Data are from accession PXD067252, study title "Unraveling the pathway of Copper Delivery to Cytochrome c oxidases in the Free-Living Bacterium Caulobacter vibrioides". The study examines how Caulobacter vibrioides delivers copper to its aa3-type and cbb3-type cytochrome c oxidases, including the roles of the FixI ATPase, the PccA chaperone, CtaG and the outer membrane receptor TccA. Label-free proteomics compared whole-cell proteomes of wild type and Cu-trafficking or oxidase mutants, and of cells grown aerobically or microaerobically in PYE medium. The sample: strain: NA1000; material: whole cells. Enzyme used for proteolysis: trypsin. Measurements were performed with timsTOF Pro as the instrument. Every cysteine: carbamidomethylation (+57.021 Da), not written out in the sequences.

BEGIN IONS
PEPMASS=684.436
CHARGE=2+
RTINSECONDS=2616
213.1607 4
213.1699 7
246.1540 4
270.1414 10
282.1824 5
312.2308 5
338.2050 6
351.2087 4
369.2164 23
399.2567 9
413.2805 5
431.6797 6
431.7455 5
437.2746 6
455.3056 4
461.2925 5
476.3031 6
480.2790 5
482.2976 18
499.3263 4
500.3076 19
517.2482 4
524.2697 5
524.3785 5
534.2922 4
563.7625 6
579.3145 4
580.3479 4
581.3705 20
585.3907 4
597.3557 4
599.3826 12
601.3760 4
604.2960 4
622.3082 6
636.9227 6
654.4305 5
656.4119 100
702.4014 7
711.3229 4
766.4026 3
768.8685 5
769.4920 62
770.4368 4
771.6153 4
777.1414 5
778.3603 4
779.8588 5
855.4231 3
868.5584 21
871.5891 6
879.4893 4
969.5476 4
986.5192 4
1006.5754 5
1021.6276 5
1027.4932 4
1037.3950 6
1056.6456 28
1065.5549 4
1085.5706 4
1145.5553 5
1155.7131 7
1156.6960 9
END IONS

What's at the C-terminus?
R, that is, arginine.

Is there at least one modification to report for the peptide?
Negative.

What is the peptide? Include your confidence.
VLVSTVIPVLTAR
Posterior probability: 0.99

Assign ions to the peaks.
b2 = 213.16 | y2 = 246.15 | b3 = 312.23 | b4 = 399.26 | y9-H2O++ = 476.30 | b5-H2O = 482.30 | b5 = 500.31 | b6-H2O = 581.37 | b6 = 599.38 | y6 = 656.41 | y7 = 769.49 | y8 = 868.56 | y10 = 1056.65 | y11 = 1155.71

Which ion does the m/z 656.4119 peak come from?
It is y6 at m/z 656.4119: the last 6 residues (PVLTAR), charge 1+.